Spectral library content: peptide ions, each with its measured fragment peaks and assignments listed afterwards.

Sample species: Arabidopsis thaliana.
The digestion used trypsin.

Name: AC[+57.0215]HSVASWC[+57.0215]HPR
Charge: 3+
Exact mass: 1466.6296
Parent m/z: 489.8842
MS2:
146.750 (46)
146.773 (135)
147.113 (80)
158.677 (55)
159.092 (523) W immonium
159.113 (222) SV-CO internal
175.120 (398) y1
177.556 (46)
185.133 (57)
187.089 (146)
187.108 (157) SV internal
204.081 (146) a2
205.118 (94) y3 2+
215.049 (87)
225.099 (202) HS internal
232.075 (152) b2
238.613 (61)
255.146 (118) y2-NH3
260.115 (80)
272.173 (788) y2
278.124 (96) b5 2+
285.134 (152) y4 2+
298.098 (137) C[+57.0215]H internal
299.641 (76)
324.169 (71) HSV internal
343.143 (119)
357.226 (69)
369.136 (160) b3
369.660 (115) y5-NH3 2+
378.174 (118) y5 2+
385.126 (76)
406.858 (93)
409.232 (720) y3
409.281 (72)
412.863 (359) y10 3+
413.197 (359) y10 3+ iso1
414.215 (207)
418.997 (116)
421.690 (134) y6 2+
456.165 (115) b4
466.202 (178)
466.543 (192)
470.395 (70)
471.241 (287)
472.229 (378)
537.224 (139) b5-H2O
547.280 (488)
550.262 (192) y9 2+
555.240 (211) b5
563.262 (125)
569.264 (1000) y4
609.785 (197) y10-H2O 2+
618.791 (472) y10 2+
626.271 (132) b6
642.267 (84)
695.295 (174) b7-H2O
713.311 (152) b7
755.344 (325) y5
842.378 (298) y6
881.378 (89) b8-H2O
913.414 (372) y7
1012.480 (134) y8
1099.510 (168) y9
1239.750 (73)
Conf.: confident, 99%

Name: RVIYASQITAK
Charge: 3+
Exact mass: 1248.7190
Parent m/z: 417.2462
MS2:
147.112 (366) y1
157.107 (64)
157.132 (60)
158.092 (94)
159.076 (98) AS internal
167.091 (84)
175.118 (489)
178.354 (89)
187.089 (109)
189.082 (53)
197.127 (134)
198.086 (70) SQ-H2O internal
200.138 (64) y2-H2O
201.123 (69) y2-NH3
202.114 (51)
216.097 (188) SQ internal
218.149 (241) y2
228.182 (86) a2
232.139 (199)
240.135 (65)
256.175 (157) b2
271.668 (85) y5-H2O 2+
287.133 (69) ASQ internal
313.503 (60)
319.196 (357) y3
337.060 (72)
341.263 (294) a3
345.207 (127)
346.973 (85)
369.259 (858) b3
383.168 (97)
400.196 (81)
407.200 (100)
432.279 (384) y4
448.230 (81)
472.256 (106)
504.326 (404) a4
505.111 (68)
507.777 (158)
532.321 (1000) b4
542.331 (79) y5-H2O
543.310 (193) y5-NH3
560.336 (192) y5
575.363 (208) a5
603.357 (429) b5
619.314 (70)
647.258 (77)
647.368 (368) y6
672.383 (141) b6-H2O
690.390 (71) b6
718.407 (123) y7
767.239 (70)
818.445 (86) b7
Conf.: confident, 99%

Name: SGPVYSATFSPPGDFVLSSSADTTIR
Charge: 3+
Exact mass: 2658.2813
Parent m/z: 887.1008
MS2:
147.112 (116)
167.093 (176)
169.133 (185) PV-CO internal
173.128 (90) LS-CO internal
175.118 (389) y1
185.092 (89) SP internal
187.089 (179)
193.096 (89)
197.128 (95) PV internal
201.123 (103) LS internal
242.112 (135) b3
252.134 (86) PPG internal
258.143 (81)
270.108 (100) PGD internal
272.170 (106)
283.176 (127)
305.060 (85)
313.187 (234) a4
341.180 (130) b4
367.161 (393) PPGD internal
486.234 (182) b5-H2O
490.298 (362) y4
504.245 (156) b5
514.228 (172) PPGDF internal
571.315 (137)
585.301 (104)
605.320 (156) y5
613.298 (165) PPGDFV internal
662.308 (95) b7
676.356 (310) y6
699.880 (97)
726.384 (104)
745.361 (110) b8-H2O
763.389 (352) y7
806.425 (295)
807.418 (113)
813.414 (84)
814.409 (99)
822.926 (86) y16-H2O 2+
823.418 (112) y16-NH3 2+
831.919 (371) y16 2+
850.424 (550) y8
858.469 (124)
862.411 (80)
878.434 (82)
892.421 (168) b9-H2O
901.435 (121)
908.457 (87)
910.442 (136) b9
919.444 (135) y9-H2O
937.457 (1000) y9
979.454 (227) b10-H2O
988.514 (97)
997.462 (211) b10
1032.527 (136) y10-H2O
1050.536 (813) y10
1075.602 (96)
1094.528 (84) b11
1121.530 (88)
1149.587 (173)
1363.631 (87) b14
1364.636 (88) b14 iso1
1510.693 (127) b15
1565.789 (105) y15
Conf.: confident, 99%